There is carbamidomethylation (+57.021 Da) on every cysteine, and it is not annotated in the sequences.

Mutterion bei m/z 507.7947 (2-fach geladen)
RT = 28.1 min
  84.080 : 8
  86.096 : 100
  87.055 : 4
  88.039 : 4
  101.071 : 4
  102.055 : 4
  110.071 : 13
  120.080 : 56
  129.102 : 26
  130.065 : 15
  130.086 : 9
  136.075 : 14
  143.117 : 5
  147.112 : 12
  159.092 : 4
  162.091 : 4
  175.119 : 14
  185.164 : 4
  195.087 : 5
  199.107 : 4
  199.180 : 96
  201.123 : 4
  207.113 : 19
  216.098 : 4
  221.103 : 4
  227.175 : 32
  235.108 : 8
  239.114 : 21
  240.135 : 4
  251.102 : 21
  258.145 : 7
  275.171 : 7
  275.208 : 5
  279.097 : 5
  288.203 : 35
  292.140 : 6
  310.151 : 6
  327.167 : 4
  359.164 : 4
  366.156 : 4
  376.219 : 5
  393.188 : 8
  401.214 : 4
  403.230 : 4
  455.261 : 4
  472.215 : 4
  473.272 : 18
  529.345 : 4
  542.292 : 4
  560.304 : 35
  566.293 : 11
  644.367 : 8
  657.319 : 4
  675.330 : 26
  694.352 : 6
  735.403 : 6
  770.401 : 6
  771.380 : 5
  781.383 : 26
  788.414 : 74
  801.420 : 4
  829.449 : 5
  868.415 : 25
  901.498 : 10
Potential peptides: {"IILDSPTQK": "99%"}
Modified residues: none; Error: -0.9 ppm; Matched intensity: 55%; Cleavages seen: 8 of 8; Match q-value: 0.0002; Order not fixed by the main ion series: none
Peaks accounted for: 86.096 L/I immonium; 199.180 a2; 788.414 y7; 560.304 y5; 227.175 b2; 129.102 y1-H2O; 675.330 y6; 473.272 y4; 147.112 y1; 901.498 y8; 130.086 y1-NH3; 84.080 K-NH3 immonium; 275.171 y2; 258.145 y2-NH3; 770.401 y7-H2O; 376.219 y3; 455.261 y4-H2O; 199.107 PT internal; 327.167 PTQ internal; 88.039 D immonium; 542.292 y5-H2O; 657.319 y6-H2O; 101.071 Q immonium

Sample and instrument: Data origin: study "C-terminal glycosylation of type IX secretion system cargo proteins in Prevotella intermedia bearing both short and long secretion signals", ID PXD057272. The biological material was derived from Prevotella intermedia ATCC 25611 = DSM 20706. The study characterises C-terminal glycosylation and signal cleavage of type IX secretion system cargo proteins in Prevotella intermedia, which carry short or long C-terminal signal domains. Membrane and outer membrane vesicle fractions were partially deglycosylated, separated by SDS-PAGE into gel segments and analysed by LC-MS/MS; culture fluid proteins below 10 kDa were analysed to locate cleavage sites. Recorded for this sample: strain: ATCC 25611; medium: brain-heart infusion and tryptic soy broth with hemin, vitamin K and cysteine; time: 24 h growth. Digest: trypsin. Spectra were acquired on Orbitrap Fusion Lumos.